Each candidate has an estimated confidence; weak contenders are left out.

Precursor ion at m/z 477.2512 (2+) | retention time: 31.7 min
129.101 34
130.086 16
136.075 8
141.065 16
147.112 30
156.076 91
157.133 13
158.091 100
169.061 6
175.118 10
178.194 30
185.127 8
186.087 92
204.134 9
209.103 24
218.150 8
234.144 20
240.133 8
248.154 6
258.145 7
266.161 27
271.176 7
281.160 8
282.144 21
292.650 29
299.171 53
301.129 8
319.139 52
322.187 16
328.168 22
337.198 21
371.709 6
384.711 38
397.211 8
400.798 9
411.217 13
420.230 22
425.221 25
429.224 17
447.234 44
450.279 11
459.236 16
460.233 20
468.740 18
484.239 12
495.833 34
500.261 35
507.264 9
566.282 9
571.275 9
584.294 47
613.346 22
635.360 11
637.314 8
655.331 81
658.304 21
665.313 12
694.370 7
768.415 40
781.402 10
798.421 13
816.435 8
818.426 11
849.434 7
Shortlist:
* NALAHKYH: 0.99
Modified residues: none
Molecular formula: C43H64N14O11
Calculated monoisotopic mass: 952.4879 Da
Intensity explained: 69%
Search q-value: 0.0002
Cleavage: one end was not made by the enzyme
Order taken from the database: none
Ion assignments: 156.076 is y(1), 319.139 is y(2), 447.234 is y(3), 584.294 is y(4), 292.650 is y(4)++, 655.331 is y(5), 328.168 is y(5)++, 768.415 is y(6), 384.711 is y(6)++, 420.230 is y(7)++, 186.087 is b(2), 299.171 is b(3), 507.264 is b(5), 635.360 is b(6), 798.421 is b(7), 301.129 is y(2)-H2O, 429.224 is y(3)-H2O, 566.282 is y(4)-H2O, 169.061 is b(2)-NH3, 281.160 is b(3)-H2O, 282.144 is b(3)-NH3, 781.402 is b(7)-NH3, 158.091 is a(2), 271.176 is a(3), 468.740 is parent-NH3++, 157.133 is int AL-CO, 185.127 is int AL, 209.103 is int AH, 266.161 is int HK, 322.187 is int LAH, 337.198 is int AHK, 450.279 is int LAHK, 500.261 is int AHKY, 136.075 is immonium Y

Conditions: Sample species: Homo sapiens. Conditions of this sample: material: hemodialysis membrane eluate; clinical group: end stage renal disease; treatment: hemodialysis; extract: chaotropic buffer elution; method: Orbitrap Fusion Lumos. Digestion: trypsin. Note that fragmentation was by HCD.